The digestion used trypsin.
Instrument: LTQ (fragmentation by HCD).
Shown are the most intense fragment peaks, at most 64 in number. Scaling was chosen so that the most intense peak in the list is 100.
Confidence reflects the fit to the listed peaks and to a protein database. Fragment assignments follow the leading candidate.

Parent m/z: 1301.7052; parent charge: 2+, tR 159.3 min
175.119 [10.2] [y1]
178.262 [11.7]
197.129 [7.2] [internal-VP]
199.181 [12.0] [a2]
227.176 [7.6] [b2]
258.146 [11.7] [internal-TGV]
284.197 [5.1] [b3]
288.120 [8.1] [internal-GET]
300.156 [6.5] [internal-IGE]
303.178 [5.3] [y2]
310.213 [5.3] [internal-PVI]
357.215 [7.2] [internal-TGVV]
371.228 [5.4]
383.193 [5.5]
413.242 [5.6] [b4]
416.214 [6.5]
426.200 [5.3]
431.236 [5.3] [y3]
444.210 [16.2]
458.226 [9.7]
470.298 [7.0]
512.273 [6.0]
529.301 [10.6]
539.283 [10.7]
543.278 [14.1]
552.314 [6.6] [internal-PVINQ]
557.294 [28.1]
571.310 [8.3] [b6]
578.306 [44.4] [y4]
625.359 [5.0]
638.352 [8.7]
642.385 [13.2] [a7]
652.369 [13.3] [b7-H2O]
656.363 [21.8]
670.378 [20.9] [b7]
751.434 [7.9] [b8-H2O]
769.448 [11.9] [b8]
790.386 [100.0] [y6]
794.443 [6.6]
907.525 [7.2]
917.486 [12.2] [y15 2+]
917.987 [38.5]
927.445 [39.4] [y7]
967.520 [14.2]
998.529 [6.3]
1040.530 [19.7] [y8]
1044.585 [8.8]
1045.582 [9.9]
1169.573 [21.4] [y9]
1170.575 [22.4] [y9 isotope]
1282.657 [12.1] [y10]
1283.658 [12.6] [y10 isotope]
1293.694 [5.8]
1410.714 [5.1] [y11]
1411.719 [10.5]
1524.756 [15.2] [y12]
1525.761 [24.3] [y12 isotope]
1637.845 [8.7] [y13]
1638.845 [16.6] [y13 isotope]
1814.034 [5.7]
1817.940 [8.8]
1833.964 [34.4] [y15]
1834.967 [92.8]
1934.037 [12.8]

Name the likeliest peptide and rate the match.
  IIGETGVVPVINQIELHPDFQQR, confident

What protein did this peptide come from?
Probable oxidoreductase protein, aldo/keto reductase family (RHE_CH03966, Q2K375), residues 175 to 197.